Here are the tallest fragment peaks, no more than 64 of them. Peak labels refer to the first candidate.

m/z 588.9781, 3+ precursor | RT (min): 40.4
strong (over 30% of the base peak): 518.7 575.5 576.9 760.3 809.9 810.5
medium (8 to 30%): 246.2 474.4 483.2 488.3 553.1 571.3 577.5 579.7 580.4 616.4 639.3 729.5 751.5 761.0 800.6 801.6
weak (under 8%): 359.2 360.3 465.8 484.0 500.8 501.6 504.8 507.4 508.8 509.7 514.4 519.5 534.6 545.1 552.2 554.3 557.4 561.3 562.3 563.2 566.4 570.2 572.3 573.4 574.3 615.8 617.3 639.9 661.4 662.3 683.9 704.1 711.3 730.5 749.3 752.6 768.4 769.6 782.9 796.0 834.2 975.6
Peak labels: 246.2 = y2 +VK, 488.3 = y4 +EL, 616.4 = y5 +Q, 729.5 = y6 +L, 800.6 = y7 +A, 796.0 = y14^2+, 662.3 = b5, 483.2 = b8^2+ +SSE, 518.7 = b9^2+ +A, 575.5 = b10^2+ +L, 639.3 = b11^2+ +Q, 760.3 = b13^2+ +EL, 809.9 = b14^2+ +V, 474.4 = b8-18^2+, 751.5 = b13-18^2+, 617.3 = y5 isotope, 730.5 = y6 isotope, 801.6 = y7 isotope
Ranking:
1. C[+71.0371]KPYVSSEALQELVK (0.90)
PTMs: propionamide on C1 | Error: -0.2 ppm | Share of listed intensity explained: 56% | Bonds covered: 8 of 14 | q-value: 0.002 | Measured neutral mass: 1763.912 Da | Stretches of unproven order: K2-V5, S6-E8, E12-L13

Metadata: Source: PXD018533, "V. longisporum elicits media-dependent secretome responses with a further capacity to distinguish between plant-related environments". Sample species: Verticillium longisporum. The sample: strain: Vl43; material: culture supernatant (exoproteome); medium: simulated xylem medium; time: 4 days in test medium after 4 days pre-culture. Peptides were generated by digestion with trypsin. Acquisition details: instrument LTQ Orbitrap Velos, fragmentation CID. Low-resolution MS/MS; allow 0.5 m/z on fragment masses.